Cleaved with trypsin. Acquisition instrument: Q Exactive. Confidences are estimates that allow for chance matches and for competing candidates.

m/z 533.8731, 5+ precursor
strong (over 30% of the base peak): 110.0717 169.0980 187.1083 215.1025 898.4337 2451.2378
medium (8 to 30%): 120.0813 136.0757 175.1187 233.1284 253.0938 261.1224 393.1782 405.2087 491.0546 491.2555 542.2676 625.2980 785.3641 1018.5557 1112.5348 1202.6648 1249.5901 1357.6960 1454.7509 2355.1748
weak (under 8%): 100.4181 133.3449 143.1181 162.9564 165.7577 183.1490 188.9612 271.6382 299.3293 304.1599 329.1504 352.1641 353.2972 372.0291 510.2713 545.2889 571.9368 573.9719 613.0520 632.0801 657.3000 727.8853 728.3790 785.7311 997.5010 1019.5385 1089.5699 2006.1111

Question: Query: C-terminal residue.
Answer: R, arginine.

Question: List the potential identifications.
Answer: VDPYLRPLYDALHDVLGADHTER - near certain

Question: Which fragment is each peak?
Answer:
110.0717  imm(H)
187.1083  a2
215.1025  b2
2451.2378  y21
898.4337  y8
233.1284  internal PY-CO
405.2087  y3
1249.5901  y11
175.1187  y1
136.0757  imm(Y)
625.2980  y11(2+)
393.1782  y7(2+)
253.0938  internal HD
491.2555  y21(5+) isotope
491.0546  y21(5+)
1112.5348  y10
542.2676  y4
261.1224  internal PY
329.1504  y5(2+)
997.5010  y9
352.1641  internal HDV
304.1599  y2
657.3000  y5
271.6382  y4(2+)